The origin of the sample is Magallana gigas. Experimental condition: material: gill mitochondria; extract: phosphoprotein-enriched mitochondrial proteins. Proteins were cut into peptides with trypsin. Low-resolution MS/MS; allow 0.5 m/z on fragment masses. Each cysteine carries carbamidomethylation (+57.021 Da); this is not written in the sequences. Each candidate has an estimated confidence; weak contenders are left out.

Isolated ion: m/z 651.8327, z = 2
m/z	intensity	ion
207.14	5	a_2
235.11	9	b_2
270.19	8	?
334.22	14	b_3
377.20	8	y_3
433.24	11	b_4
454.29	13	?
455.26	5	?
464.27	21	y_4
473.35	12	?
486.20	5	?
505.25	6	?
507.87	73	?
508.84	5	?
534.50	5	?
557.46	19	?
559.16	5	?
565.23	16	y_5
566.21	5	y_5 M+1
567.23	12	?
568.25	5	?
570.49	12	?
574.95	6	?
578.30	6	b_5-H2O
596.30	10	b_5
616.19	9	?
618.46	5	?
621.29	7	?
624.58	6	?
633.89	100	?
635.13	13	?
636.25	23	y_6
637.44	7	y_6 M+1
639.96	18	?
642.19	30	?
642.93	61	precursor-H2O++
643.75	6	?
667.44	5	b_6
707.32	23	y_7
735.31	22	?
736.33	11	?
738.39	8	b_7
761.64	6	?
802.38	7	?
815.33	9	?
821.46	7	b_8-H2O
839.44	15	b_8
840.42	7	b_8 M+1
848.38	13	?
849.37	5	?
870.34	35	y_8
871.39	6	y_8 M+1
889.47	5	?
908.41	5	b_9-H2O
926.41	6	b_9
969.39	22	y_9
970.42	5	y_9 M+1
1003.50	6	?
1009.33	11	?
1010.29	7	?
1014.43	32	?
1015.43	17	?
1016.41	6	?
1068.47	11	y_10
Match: SFVVYAATSTEK - 0.99
Molecular formula: C59H91N13O20
Error: +0.4 ppm
Intensity explained: 39%
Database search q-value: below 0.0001
Observed mass: 1301.651 Da